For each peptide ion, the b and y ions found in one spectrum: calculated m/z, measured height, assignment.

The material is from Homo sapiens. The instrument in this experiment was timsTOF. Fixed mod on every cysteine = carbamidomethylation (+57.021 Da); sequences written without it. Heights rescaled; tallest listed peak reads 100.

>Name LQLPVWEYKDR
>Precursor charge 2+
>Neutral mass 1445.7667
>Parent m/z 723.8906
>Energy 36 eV
Ion m/z | I(rel) % | ion
1205.63 | 90 | y9
1092.55 | 67 | y8
995.49 | 70 | y7
896.43 | 22 | y6
866.48 | 18 | b7
710.35 | 27 | y5
581.30 | 25 | y4
355.23 | 80 | b3
242.15 | 100 | b2
END

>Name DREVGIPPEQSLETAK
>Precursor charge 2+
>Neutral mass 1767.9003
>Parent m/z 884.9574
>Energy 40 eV
Ion m/z | I(rel) % | ion
1497.78 | 86 | y14
1099.56 | 42 | y10
1002.51 | 57 | y9
776.41 | 67 | y7
767.40 | 69 | b7
670.35 | 100 | b6
500.25 | 89 | b4
END

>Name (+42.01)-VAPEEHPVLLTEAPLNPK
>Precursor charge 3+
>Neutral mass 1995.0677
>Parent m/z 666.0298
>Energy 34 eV
Ion m/z | I(rel) % | ion
1428.74 | 22 | b13
1357.70 | 11 | b12
1291.76 | 40 | y12
1194.71 | 14 | y11
1127.61 | 13 | b10
1095.64 | 41 | y10
1014.53 | 27 | b9
982.56 | 85 | y9
928.00 | 54 | y17 2+
901.44 | 26 | b8
892.48 | 35 | y16 2+
869.47 | 32 | y8
779.44 | 50 | y14 2+
768.43 | 38 | y7
714.91 | 46 | y13 2+
705.32 | 16 | b6
679.35 | 41 | b12 2+
639.38 | 90 | y6
568.35 | 50 | y5
568.26 | 26 | b5
507.77 | 59 | b9 2+
471.29 | 25 | y4
451.22 | 83 | b8 2+
435.24 | 37 | y8 2+
358.21 | 61 | y3
244.17 | 100 | y2
213.12 | 38 | b2
END

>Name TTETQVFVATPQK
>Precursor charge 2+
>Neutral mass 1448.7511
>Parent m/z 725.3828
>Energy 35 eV
Ion m/z | I(rel) % | ion
1247.66 | 24 | y11
1118.62 | 58 | y10
1078.54 | 41 | b10
1017.57 | 46 | y9
977.49 | 52 | b9
906.46 | 13 | b8
889.51 | 48 | y8
807.39 | 37 | b7
790.45 | 86 | y7
660.32 | 57 | b6
643.38 | 60 | y6
561.25 | 62 | b5
544.31 | 100 | y5
473.27 | 31 | y4
433.19 | 55 | b4
372.22 | 91 | y3
332.15 | 55 | b3
203.10 | 56 | b2
END

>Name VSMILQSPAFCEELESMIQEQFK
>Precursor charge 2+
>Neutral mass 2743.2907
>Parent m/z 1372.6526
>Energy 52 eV
Ion m/z | I(rel) % | ion
1363.64 | 71 | b12
1234.60 | 33 | b11
1010.50 | 35 | y8
927.50 | 33 | b9
759.41 | 63 | b7
679.34 | 73 | y5
672.37 | 69 | b6
551.28 | 100 | y4
544.32 | 49 | b5
422.24 | 62 | y3
END